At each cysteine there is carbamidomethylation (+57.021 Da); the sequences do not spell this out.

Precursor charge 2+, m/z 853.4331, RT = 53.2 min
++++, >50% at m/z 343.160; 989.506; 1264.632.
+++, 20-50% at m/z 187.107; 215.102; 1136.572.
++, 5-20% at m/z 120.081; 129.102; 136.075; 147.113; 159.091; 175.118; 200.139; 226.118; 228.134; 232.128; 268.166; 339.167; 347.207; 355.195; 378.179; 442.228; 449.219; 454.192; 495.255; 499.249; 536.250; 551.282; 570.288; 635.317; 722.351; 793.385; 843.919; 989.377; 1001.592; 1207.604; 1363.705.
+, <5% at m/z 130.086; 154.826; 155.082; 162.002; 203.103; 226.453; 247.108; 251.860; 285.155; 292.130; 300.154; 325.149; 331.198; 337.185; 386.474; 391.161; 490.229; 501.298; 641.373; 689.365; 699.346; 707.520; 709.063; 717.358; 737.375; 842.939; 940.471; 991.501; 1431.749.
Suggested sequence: DVQVGAFPVASVSACAK
ID confidence: confident, 99%
Molecular formula: C74H120N20O24S
Error: +0.7 ppm
Backbone bonds with an ion: 13 of 16
Protein: (rape) hypothetical protein (SLO1, C3S7G9)
Residues: 253-269
Residues the ladder does not order: D1-V2, P8-V9, C15-A16
Peak identities: 147.113 y1, 378.179 y3, 449.219 y4, 536.250 y5, 635.317 y6, 722.351 y7, 793.385 y8, 989.506 y10, 495.255 y10²⁺, 1136.572 y11, 1207.604 y12, 1264.632 y13, 1363.705 y14, 215.102 b2, 343.160 b3, 442.228 b4, 499.249 b5, 570.288 b6, 717.358 b7, 129.102 y1-H2O, 130.086 y1-NH3, 200.139 y2-H2O, 737.375 y15-H2O²⁺, 325.149 b3-H2O, 699.346 b7-H2O, 187.107 a2, 689.365 a7, 228.134 internal VQ, 268.166 internal PVA, 285.155 internal QVG, 355.195 internal PVAS, 120.081 F immonium

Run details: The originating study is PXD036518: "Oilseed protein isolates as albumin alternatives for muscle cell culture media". The sample: organism: Brassica napus; material: rapeseed protein isolate; extract: alkaline extraction, acid precipitation, soluble at pH 7.2, ultrafiltration 3 kDa. Proteins were cut into peptides with trypsin. How were the spectra acquired? On Orbitrap Exploris 480, using HCD.